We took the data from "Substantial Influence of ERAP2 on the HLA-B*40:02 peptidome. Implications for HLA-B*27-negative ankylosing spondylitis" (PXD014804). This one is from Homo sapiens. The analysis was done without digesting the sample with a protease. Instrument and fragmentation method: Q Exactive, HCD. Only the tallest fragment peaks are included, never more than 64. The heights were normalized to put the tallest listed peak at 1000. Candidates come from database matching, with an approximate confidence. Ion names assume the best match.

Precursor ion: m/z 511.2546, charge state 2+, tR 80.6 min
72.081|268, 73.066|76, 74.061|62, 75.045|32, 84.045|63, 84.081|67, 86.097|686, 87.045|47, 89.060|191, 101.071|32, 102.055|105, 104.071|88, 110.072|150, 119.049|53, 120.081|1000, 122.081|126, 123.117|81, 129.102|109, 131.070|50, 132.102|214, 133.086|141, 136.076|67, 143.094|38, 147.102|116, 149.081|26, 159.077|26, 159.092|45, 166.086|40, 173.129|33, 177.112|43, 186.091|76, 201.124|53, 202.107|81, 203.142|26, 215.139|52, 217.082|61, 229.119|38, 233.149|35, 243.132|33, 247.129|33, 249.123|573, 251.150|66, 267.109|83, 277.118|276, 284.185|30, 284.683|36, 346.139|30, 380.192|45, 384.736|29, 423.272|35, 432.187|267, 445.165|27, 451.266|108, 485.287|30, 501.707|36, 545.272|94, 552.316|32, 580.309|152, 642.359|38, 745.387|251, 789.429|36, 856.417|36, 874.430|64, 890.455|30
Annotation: 132.102: y1+ +L, 545.272: y4+ +HFE, 745.387: y6+ +SI, 874.430: y7+ +E, 277.118: b2+ +FE, 243.132: y2-H2O+, 856.417: y7-H2O+, 346.139: b3-H2O+, 249.123: a2+, 173.129: int SI-CO, 201.124: int SI, 217.082: int ES, 251.150: int IH, 84.045: Imm-E-H2O, 86.097: Imm-L/I, 102.055: Imm-E, 110.072: Imm-H, 120.081: Imm-F
Call: FESIHFEL (0.60); alternatively FESIIHEF (0.20)
More than one sequence is compatible with the scan.
Neutral mass: 1020.495 Da